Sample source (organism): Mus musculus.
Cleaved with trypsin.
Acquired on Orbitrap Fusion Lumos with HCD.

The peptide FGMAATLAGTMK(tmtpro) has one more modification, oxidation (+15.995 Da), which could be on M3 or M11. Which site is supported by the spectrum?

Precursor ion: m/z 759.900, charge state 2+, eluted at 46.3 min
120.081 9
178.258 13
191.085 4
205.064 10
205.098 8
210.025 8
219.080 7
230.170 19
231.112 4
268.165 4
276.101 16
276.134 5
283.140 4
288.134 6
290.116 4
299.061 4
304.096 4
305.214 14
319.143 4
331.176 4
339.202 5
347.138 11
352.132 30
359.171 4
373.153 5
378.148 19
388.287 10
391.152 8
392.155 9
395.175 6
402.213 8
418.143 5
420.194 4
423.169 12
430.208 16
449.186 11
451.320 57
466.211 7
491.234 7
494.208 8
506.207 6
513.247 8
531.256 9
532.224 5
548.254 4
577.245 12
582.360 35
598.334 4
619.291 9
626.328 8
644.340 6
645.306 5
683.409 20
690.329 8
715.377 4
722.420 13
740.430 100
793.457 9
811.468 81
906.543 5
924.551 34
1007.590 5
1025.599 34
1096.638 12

Modification at M3 explains y2 at 582.360, y4 at 740.430 and y5 at 811.468; modification at M11 does not. The site turns out to be M3: FGM(ox)AATLAGTMK(tmtpro).

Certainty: 0.99
Interpreted peaks:
  451.320 y1
  582.360 y2
  683.409 y3
  740.430 y4
  811.468 y5
  924.551 y6
  1025.599 y7
  1096.638 y8
  205.098 b2
  352.132 b3
  423.169 b4
  494.208 b5
  722.420 y4-H2O
  793.457 y5-H2O
  906.543 y6-H2O
  1007.590 y7-H2O
  288.134 b3-CH4SO
  359.171 b4-CH4SO
  430.208 b5-CH4SO
  531.256 b6-CH4SO
  577.245 b6-H2O
  644.340 b7-CH4SO
  690.329 b7-H2O
  715.377 b8-CH4SO
  395.175 a4
  466.211 a5
  191.085 internal-M(ox)A-CO
  205.064 internal-GM(ox)
  219.080 internal-M(ox)A
  276.101 internal-GM(ox)A
  290.116 internal-M(ox)AA
  347.138 internal-GM(ox)AA
  120.081 imm. F
  305.214 tag ion